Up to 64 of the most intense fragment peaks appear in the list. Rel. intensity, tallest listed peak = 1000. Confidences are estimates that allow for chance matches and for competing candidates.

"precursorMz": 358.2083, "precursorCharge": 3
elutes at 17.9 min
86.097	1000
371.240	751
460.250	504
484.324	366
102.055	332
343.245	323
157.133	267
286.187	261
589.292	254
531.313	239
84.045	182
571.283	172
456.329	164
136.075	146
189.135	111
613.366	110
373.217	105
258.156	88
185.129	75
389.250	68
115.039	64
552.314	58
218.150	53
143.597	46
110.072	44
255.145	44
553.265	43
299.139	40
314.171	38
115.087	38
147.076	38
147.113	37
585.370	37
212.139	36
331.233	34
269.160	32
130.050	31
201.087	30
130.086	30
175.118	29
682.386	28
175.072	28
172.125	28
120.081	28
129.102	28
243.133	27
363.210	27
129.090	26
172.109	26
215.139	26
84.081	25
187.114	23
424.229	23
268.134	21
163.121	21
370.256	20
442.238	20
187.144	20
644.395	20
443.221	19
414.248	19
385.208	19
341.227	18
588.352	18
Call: R[+14.0157]SILESSPR[+14.0157]
ID confidence: 90%
Molecular formula: C45H81N15O15
Precursor mass error: -0.5 ppm
Cleavages seen: 7 of 8
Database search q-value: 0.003
From protein: Transcriptional activator Myb (MYB, P10242)
Residues: 457-465
Taxon: Homo sapiens
Observed mass: 1071.603 Da
Order not fixed by the main ion series: R1-S2
Annotated peaks: 84.045 = Imm-E-H2O, 86.097 = Imm-L/I, 102.055 = Imm-E, 143.597 = y2^2, 147.076 = int(SS-CO), 172.109 = y1-NH3, 175.072 = int(SS), 187.114 = y3^2, 189.135 = y1, 215.139 = int(LE-CO), 243.133 = int(LE), 258.156 = b2, 269.160 = y2-NH3, 286.187 = y2, 343.245 = a3, 371.240 = b3, 373.217 = y3, 442.238 = y4-H2O, 443.221 = y4-NH3, 456.329 = a4, 460.250 = y4, 484.324 = b4, 571.283 = y5-H2O, 585.370 = a5, 589.292 = y5, 613.366 = b5, 682.386 = b6-H2O

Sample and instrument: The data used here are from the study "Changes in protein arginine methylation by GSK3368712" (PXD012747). Biological source: Homo sapiens. Proteins were digested with trypsin. Fragmented using HCD.